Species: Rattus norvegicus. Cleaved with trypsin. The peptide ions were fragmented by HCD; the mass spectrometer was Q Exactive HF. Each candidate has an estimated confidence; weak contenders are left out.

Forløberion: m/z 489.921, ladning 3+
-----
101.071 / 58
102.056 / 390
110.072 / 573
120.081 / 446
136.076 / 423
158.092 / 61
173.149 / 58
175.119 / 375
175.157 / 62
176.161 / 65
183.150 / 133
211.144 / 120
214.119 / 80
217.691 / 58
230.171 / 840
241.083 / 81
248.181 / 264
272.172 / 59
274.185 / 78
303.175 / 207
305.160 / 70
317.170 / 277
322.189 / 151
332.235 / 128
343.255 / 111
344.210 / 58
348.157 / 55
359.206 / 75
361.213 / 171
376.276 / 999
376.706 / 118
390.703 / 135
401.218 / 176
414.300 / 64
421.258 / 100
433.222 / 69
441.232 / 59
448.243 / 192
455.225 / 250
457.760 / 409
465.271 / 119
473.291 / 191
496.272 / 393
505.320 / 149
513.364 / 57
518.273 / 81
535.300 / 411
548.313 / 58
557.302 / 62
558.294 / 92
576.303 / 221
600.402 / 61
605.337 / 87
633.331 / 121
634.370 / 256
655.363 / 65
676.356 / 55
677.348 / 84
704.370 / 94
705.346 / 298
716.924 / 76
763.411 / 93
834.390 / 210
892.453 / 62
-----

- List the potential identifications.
  [TMT6plex]-MSQEEVNVFR
Confidence: 99%
Alternatives: none

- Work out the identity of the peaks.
  - 101.07: imm Q
- 102.06: imm E
- 120.08: imm F
- 158.09: y1-NH3
- 175.12: y1
- 230.17: whole tag
- 305.16: y2-NH3
- 322.19: y2
- 361.21: b1
- 421.26: y3
- 448.24: b2
- 518.27: y4-NH3
- 535.30: y4
- 548.31: a3
- 558.29: b3-H2O
- 576.30: b3
- 634.37: y5
- 677.35: a4
- 705.35: b4
- 763.41: y6
- 834.39: b5
- 892.45: y7

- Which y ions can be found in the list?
  y1, y2, y3, y4, y5, y6 and y7.